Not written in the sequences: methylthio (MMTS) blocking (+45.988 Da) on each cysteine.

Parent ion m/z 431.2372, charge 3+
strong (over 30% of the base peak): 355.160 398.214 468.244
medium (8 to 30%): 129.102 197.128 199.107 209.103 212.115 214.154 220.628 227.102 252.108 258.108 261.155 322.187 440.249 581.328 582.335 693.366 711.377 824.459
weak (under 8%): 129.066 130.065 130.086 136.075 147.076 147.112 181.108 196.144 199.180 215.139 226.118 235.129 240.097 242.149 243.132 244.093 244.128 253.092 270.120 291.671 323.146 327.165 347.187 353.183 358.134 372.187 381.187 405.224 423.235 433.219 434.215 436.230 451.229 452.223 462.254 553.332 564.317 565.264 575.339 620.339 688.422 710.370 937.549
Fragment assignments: y1 +K = 147.112, y2 +N = 261.155, y3 +H = 398.214, y4^2+ +A = 235.129, y5 +L = 582.335, y5^2+ = 291.671, y6 +E = 711.377, y7 +L = 824.459, y8 +I = 937.549, b2 +PE = 227.102, b3 +Q = 355.160, b4 +I = 468.244, b5 +L = 581.328, b6 +E = 710.370, y1-H2O = 129.102, y1-NH3 = 130.086, y2-NH3 = 244.128, y3-NH3 = 381.187, y4-NH3 = 452.223, y6-H2O = 693.366, y6-H2O^2+ = 347.187, a2 = 199.107, a3 = 327.165, a4 = 440.249, a5 = 553.332, int. AH-CO = 181.108, int. AH = 209.103, int. QI-CO = 214.154, int. LE-CO = 215.139, int. EQ-H2O = 240.097, int. QI = 242.149, int. LE = 243.132, int. HN = 252.108, int. EQ = 258.108, int. LAH = 322.187, int. AHN = 323.146, int. LAHN = 436.230, int. ELAH = 451.229
Plausible peptides: {"PEQILELAHNK": "99%"}
Modified residues: none
Chemical formula: C57H94N16O18
Calculated monoisotopic mass: 1290.6932 Da
Mass error: -2.7 ppm
Matched intensity: 80%
Backbone bonds with an ion: 9 of 10
Measured neutral mass: 1290.690 Da
Order not fixed by the main ion series: P1-E2

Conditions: The sample was taken from Marchantia polymorpha. Peptides were generated by digestion with trypsin. Fragmentation by HCD; spectra measured on Orbitrap Exploris 480.